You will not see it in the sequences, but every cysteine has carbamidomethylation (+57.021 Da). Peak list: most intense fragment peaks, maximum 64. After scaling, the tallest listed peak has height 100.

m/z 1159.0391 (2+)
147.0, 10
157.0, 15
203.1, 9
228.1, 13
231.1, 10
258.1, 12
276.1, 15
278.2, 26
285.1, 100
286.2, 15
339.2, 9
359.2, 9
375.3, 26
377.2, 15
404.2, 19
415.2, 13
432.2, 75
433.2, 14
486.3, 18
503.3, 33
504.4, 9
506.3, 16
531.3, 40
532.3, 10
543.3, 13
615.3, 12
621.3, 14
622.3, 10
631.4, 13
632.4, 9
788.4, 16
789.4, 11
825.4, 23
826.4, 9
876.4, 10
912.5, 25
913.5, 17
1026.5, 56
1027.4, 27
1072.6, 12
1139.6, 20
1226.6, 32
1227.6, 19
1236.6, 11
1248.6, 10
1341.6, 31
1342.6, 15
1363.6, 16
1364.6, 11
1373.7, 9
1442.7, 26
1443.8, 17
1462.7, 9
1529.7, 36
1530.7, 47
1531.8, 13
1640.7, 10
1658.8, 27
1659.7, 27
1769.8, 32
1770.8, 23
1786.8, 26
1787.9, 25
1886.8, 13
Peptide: GVQFVQESTDSINSGFDEVMK
Match confidence: 99%
Could also be: none close
PTMs: none; Calculated monoisotopic mass: 2316.0580 Da; Precursor error: +2.4 ppm; Matched intensity: 73%; Bonds covered: 18 of 20; Source protein: Elongation factor 2 (fusA, A9A4F5); Taxon: Nitrosopumilus maritimus; Precursor neutral mass: 2316.064 Da
Matched peaks: 147.0 y1, 157.0 b2, 278.2 y2, 285.1 b3, 359.2 y3-H2O, 377.2 y3, 404.2 a4, 415.2 b4-NH3, 432.2 b4, 433.2 b4 13C, 503.3 a5, 506.3 y4, 531.3 b5, 532.3 b5 13C, 621.3 y5, 631.4 a6, 788.4 b7, 825.4 y7, 826.4 y7 13C, 912.5 y8, 913.5 y8 13C, 1026.5 y9, 1027.4 y9 13C, 1139.6 y10, 1226.6 y11, 1227.6 y11 13C, 1341.6 y12, 1342.6 y12 13C, 1442.7 y13, 1443.8 y13 13C, 1529.7 y14, 1640.7 y15-H2O, 1658.8 y15, 1659.7 y15 13C, 1769.8 y16-NH3, 1770.8 y16-NH3 13C, 1786.8 y16, 1787.9 y16 13C

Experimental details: The sample comes from Nitrosopumilus maritimus SCM1. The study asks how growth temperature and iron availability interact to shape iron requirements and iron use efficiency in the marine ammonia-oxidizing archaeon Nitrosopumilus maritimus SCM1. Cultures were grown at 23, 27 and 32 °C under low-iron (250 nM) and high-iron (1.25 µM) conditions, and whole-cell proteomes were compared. Recorded for this sample: strain: SCM1; material: whole cells; medium: trace metal clean medium with 1 mM ammonia. The proteins underwent trypsin digestion. Analysis was carried out on Orbitrap Fusion. Low-resolution MS/MS; allow 0.5 m/z on fragment masses.